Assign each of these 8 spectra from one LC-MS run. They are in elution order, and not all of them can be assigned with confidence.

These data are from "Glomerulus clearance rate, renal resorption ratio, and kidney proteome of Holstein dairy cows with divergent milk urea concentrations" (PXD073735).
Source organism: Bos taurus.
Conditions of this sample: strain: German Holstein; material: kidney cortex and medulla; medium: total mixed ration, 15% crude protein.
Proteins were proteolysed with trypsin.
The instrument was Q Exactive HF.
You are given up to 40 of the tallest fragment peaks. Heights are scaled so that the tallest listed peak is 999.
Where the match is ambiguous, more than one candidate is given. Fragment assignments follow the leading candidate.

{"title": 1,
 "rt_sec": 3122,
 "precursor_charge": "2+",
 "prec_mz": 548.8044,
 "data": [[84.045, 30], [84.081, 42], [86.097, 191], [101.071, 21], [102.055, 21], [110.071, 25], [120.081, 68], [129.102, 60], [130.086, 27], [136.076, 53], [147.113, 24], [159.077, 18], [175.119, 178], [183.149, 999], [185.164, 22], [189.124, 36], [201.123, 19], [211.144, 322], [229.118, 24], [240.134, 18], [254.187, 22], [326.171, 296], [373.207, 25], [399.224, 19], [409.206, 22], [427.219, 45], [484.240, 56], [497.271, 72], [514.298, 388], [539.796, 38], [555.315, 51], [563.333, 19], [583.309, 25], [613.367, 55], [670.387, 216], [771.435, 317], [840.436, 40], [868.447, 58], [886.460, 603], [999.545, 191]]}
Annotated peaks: 175.119 (y1) | 514.298 (y4) | 613.367 (y5) | 670.387 (y6) | 771.435 (y7) | 886.460 (y8) | 999.545 (y9) | 211.144 (b2) | 326.171 (b3) | 427.219 (b4) | 484.240 (b5) | 583.309 (b6) | 497.271 (y4-NH3) | 868.447 (y8-H2O) | 409.206 (b4-H2O) | 183.149 (a2) | 399.224 (a4) | 555.315 (a6) | 539.796 (precursor-H2O^2) | 159.077 (internal TG) | 201.123 (internal LD-CO) | 229.118 (internal LD) | 84.045 (immonium E-H2O) | 86.097 (immonium L/I) | 102.055 (immonium E)
Proposed peptide: PLDTGVPLER (prob. 99%)
Monoisotopic mass: 1095.5924 Da
Mass error: +1.7 ppm
Intensity explained: 89%
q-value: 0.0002
Peptide ends: one end was not made by the enzyme
Order not shown by the fragments: P7-E9

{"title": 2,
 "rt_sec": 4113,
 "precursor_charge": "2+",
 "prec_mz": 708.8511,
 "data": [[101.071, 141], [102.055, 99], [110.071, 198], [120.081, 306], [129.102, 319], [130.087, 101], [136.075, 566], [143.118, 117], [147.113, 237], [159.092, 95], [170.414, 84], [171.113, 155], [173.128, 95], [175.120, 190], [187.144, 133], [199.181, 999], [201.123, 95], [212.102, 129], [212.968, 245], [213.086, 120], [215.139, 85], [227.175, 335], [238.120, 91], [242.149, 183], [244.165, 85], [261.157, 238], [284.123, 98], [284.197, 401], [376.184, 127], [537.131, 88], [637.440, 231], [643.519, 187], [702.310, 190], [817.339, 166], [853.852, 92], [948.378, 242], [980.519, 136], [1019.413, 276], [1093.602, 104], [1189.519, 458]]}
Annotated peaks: 147.113 (y1) | 261.157 (y3) | 376.184 (y4) | 702.310 (y6) | 817.339 (y7) | 948.378 (y8) | 1019.413 (y9) | 1189.519 (y11) | 227.175 (b2) | 284.197 (b3) | 129.102 (y1-H2O) | 130.087 (y1-NH3) | 199.181 (a2) | 143.118 (internal IG-CO) | 171.113 (internal IG) | 242.149 (internal GLA) | 136.075 (immonium Y)
Proposed peptide: LIGLAMDYYDGGK as its M+1 isotope (prob. 99%)
Monoisotopic mass: 1414.6803 Da
Intensity explained: 62%
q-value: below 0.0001
Order not shown by the fragments: none

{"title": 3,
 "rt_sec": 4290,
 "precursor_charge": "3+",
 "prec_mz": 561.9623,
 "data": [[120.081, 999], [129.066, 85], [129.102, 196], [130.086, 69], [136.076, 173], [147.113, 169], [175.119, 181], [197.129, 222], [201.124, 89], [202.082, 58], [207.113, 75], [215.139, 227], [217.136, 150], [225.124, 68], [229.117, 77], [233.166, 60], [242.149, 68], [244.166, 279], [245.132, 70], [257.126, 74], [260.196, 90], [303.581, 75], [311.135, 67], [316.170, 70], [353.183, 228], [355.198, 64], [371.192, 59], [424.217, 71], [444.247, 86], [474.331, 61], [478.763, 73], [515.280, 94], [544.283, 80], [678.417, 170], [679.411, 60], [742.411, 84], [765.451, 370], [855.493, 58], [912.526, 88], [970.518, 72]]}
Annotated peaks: 147.113 (y1) | 260.196 (y2) | 474.331 (y4) | 678.417 (y6) | 765.451 (y7) | 912.526 (y8) | 371.192 (b3) | 129.102 (y1-H2O) | 130.086 (y1-NH3) | 225.124 (b2-H2O) | 353.183 (b3-H2O) | 424.217 (b4-H2O) | 215.139 (a2) | 202.082 (internal NS) | 242.149 (internal IQ) | 120.081 (immonium F)
Proposed peptide: EIQAQNSFSGFTLLK as its M+1 isotope (prob. 95%)
Monoisotopic mass: 1681.8675 Da
Intensity explained: 55%
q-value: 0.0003
Order not shown by the fragments: E1-Q3, A4-S7, G10-F11, T12-L13

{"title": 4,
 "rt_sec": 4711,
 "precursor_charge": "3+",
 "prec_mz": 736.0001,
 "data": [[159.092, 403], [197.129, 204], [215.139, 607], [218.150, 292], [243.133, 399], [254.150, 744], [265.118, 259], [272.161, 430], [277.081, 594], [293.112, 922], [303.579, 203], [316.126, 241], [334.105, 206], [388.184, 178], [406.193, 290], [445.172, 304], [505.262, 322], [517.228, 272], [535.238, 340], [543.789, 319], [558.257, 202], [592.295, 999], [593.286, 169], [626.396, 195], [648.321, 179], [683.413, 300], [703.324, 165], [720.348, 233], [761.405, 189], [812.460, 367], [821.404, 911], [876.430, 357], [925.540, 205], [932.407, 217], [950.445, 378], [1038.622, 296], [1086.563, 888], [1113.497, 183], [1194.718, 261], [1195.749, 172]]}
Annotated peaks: 218.150 (y2) | 505.262 (y5) | 592.295 (y6) | 720.348 (y7) | 821.404 (y8) | 950.445 (y9) | 1113.497 (y10) | 243.133 (b2) | 406.193 (b3) | 535.238 (b4) | 648.321 (b5) | 703.324 (y7-NH3) | 388.184 (b3-H2O) | 517.228 (b4-H2O) | 215.139 (a2) | 265.118 (internal YE-CO) | 293.112 (internal YE) | 316.126 (internal WE) | 445.172 (internal WEE) | 558.257 (internal ELWE) | 159.092 (immonium W)
Proposed peptide: ELYELWEEYETQSSAEAK as its M+1 isotope (prob. 99%)
Monoisotopic mass: 2203.9797 Da
Intensity explained: 56%
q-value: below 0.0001
Order not shown by the fragments: E1-L2, W6-E8, S14-E16, A17-K18

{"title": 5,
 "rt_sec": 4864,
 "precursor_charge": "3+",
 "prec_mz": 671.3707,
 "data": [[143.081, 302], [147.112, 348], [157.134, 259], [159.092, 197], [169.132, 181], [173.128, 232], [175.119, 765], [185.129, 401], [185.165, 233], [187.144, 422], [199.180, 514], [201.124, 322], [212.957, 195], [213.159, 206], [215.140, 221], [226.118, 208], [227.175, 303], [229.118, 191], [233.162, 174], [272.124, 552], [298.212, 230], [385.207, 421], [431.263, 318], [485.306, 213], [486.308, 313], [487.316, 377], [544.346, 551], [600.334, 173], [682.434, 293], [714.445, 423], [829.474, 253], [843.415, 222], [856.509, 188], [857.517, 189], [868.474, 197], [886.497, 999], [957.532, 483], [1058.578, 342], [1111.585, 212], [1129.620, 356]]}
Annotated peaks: 175.119 (y1) | 431.263 (y3) | 544.346 (y4) | 714.445 (y6) | 829.474 (y7) | 886.497 (y8) | 957.532 (y9) | 1058.578 (y10) | 1129.620 (y11) | 143.081 (b2) | 272.124 (b3) | 385.207 (b4) | 868.474 (y8-H2O) | 157.134 (internal IA-CO) | 173.128 (internal SL-CO) | 185.129 (internal IA) | 199.180 (internal LI-CO) | 201.124 (internal SL) | 227.175 (internal LI) | 298.212 (internal LIA)
Proposed peptide: AAELIANSLATAGDGLIE[Methyl]LR (prob. 90%)
Monoisotopic mass: 2011.0950 Da
Mass error: -2.3 ppm
Intensity explained: 63%
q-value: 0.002
Order not shown by the fragments: I5-L9, G15-L16, E18-L19

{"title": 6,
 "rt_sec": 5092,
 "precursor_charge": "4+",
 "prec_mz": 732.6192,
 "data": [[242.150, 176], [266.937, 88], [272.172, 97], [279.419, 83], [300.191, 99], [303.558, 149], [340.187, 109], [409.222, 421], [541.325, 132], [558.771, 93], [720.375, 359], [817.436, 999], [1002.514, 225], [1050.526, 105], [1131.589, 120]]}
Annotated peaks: 272.172 (y2) | 817.436 (y7) | 409.222 (y7^2) | 1002.514 (y9) | 242.150 (b2) | 300.191 (internal SLV)
Proposed peptide: IQSLVQWGLDSYEYLQNAPPGFFPR as its M+2 isotope (prob. 80%)

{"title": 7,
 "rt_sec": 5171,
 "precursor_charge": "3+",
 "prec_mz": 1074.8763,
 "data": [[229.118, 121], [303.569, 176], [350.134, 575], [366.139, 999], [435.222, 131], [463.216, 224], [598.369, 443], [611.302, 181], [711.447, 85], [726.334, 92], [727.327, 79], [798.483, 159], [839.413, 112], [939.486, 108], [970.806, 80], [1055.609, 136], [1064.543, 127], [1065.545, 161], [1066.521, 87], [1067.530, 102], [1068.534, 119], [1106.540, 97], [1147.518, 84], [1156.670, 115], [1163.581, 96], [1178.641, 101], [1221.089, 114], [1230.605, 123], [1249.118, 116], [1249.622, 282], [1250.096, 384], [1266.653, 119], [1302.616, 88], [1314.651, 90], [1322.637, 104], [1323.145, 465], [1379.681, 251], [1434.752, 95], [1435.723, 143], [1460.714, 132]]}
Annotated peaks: 611.302 (y5) | 726.334 (y6) | 839.413 (y7) | 1067.530 (y9) | 1230.605 (y10) | 1106.540 (y19^2) | 1249.118 (y22^2) | 1322.637 (y23^2) | 1435.723 (y25^2) | 350.134 (b3) | 463.216 (b4) | 435.222 (a4) | 1068.534 (y9 13C) | 1249.622 (y22^2 13C) | 1323.145 (y23^2 13C)
Proposed peptide: AYDILFGDITRPAQAEDLYEVLDSFTEK as its M+3 isotope (prob. 85%) or AYDILFGDITRPAQ[Deamidated]AEDLYEVLDSFTEK as its M+2 isotope (prob. 5%)
Monoisotopic mass: 3218.5659 Da
Intensity explained: 39%
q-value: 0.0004
Order not shown by the fragments: A1-D3, G7-I9, T10-L18, E20-V21, S24-K28

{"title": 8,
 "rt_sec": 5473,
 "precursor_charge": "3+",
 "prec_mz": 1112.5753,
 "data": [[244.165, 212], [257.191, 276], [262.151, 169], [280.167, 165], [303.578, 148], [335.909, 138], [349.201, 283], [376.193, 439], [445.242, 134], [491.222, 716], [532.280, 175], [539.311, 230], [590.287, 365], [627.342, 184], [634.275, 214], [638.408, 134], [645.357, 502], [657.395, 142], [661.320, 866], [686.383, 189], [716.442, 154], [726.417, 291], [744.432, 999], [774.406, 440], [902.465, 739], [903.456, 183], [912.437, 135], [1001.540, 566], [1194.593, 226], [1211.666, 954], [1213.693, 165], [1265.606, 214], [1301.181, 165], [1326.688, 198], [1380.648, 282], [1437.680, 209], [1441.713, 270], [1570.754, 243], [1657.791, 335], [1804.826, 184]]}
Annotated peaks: 262.151 (y2) | 376.193 (y3) | 491.222 (y4) | 590.287 (y5) | 661.320 (y6) | 774.406 (y7) | 902.465 (y8) | 1001.540 (y9) | 1211.666 (y11) | 1326.688 (y12) | 1441.713 (y13) | 1570.754 (y14) | 1657.791 (y15) | 532.280 (b5) | 645.357 (b6) | 744.432 (b7) | 280.167 (b3-H2O) | 627.342 (b6-H2O) | 726.417 (b7-H2O) | 445.242 (internal PLSF) | 657.395 (internal PLSFLV) | 686.383 (internal PSLLQF)
Proposed peptide: SPLSFLVPSLLQFTFSEDDPIVQIAVDNSR as its M+1 isotope (prob. 85%) or SPLSFLVPSLLQ[Deamidated]FTFSEDDPIVQIAVDNSR (prob. 15%)
Monoisotopic mass: 3333.7133 Da
Intensity explained: 72%
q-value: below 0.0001
Order not shown by the fragments: S1-F5, P8-F15, P20-I21, S29-R30